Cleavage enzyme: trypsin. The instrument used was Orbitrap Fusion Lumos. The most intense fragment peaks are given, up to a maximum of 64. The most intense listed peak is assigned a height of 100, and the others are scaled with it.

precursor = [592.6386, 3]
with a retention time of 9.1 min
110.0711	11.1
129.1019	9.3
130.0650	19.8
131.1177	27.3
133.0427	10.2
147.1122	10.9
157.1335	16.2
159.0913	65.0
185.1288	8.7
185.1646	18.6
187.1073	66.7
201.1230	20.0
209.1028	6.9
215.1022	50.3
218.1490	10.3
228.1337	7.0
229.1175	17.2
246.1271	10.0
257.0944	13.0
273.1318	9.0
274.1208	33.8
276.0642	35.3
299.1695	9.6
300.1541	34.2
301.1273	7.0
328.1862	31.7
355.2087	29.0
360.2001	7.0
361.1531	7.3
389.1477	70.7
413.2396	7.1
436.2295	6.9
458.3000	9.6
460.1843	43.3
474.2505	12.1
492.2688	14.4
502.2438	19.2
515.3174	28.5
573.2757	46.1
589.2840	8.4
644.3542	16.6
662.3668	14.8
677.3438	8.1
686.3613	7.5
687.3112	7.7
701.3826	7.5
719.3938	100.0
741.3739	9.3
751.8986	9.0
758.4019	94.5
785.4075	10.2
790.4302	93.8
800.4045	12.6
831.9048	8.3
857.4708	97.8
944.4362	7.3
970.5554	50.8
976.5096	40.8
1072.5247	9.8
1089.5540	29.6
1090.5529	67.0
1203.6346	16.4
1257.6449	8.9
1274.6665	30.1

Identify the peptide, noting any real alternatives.
IC(+57.02)DIAINWAGGLHHAK
ID confidence: 99%

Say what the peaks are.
{"y7": 719.3938, "y8": 790.4302, "b3": 389.1477, "y10": 1090.5529, "immonium W": 159.0913, "b5": 573.2757, "internal-C(+57.02)DIA": 460.1843, "y9": 976.5096, "internal-C(+57.02)D": 276.0642, "internal-DIA": 300.1541, "b2": 274.1208, "y12": 1274.6665, "y3": 355.2087, "y2-NH3": 201.1230, "internal-DI": 229.1175, "y11": 1203.6346, "internal-IA-CO": 157.1335, "y6": 662.3668, "y4": 492.2688, "b7": 800.4045, "immonium H": 110.0711, "y1": 147.1122, "y2": 218.1490, "immonium C(cam)": 133.0427, "a2": 246.1271, "internal-AIN": 299.1695, "y1-H2O": 129.1019, "internal-NW-CO": 273.1318, "y14++": 751.8986, "y12-NH3": 1257.6449, "internal-IA": 185.1288, "y15++": 831.9048, "b6": 686.3613, "a3": 361.1531, "internal-DIAI": 413.2396, "internal-IN": 228.1337, "y7++": 360.2001, "internal-NW": 301.1273, "internal-HA": 209.1028}

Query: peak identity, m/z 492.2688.
For m/z 492.2688, the assignment is y4: the last 4 residues (HHAK), charge 1+.

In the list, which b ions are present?
b2, b3, b5, b6 and b7.

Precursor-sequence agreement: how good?
Theoretical m/z 592.6385; mass error +0.1 ppm.

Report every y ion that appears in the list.
y1, y2, y3, y4, y6, y7, y8, y9, y10, y11, y12, y14 and y15.